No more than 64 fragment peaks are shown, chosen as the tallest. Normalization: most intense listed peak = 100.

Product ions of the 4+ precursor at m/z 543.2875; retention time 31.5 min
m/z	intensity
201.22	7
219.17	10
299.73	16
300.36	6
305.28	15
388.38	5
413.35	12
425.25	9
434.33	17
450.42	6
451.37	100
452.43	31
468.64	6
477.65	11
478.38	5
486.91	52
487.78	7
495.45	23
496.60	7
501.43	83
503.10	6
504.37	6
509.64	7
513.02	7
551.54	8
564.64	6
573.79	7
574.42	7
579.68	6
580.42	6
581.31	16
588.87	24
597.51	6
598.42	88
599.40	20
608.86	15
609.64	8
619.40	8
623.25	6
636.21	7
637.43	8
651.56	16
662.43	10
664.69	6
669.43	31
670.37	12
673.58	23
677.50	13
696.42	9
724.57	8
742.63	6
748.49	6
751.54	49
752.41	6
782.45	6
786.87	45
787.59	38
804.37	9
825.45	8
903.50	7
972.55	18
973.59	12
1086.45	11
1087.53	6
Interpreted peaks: 299.73 -> y2++, 413.35 -> b4++, 434.33 -> b1+ or y1-NH3+, 451.37 -> y1+, 452.43 -> y1+ iso1, 477.65 -> b5++, 551.54 -> y4++, 580.42 -> y2-H2O+, 581.31 -> b2+, 598.42 -> y2+, 599.40 -> y2+ iso1, 608.86 -> y5++, 669.43 -> y3+, 670.37 -> y3+ iso1, 673.58 -> y6++, 696.42 -> b3+, 751.54 -> b7++, 786.87 -> b8++, 825.45 -> b4+
Proposed peptides:
1) [+304.2054]-EM[+15.9949]DEEDK[+304.2054]AFK[+304.2054] (very likely, 90%)
Molecular formula: C73[13C]21H152N21[15N]3O31S; Matched intensity: 49%; Backbone bonds with an ion: 8 of 9; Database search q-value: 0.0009; Observed mass: 2169.121 Da

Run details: Derived from Rattus rattus. The sample: material: INS-1E insulinoma cells; strain: INS-1E. Digestion of the proteins employed trypsin. Instrument: LTQ Orbitrap Velos; fragmentation: CID. Fragments were measured at unit resolution, so match them within 0.5 m/z.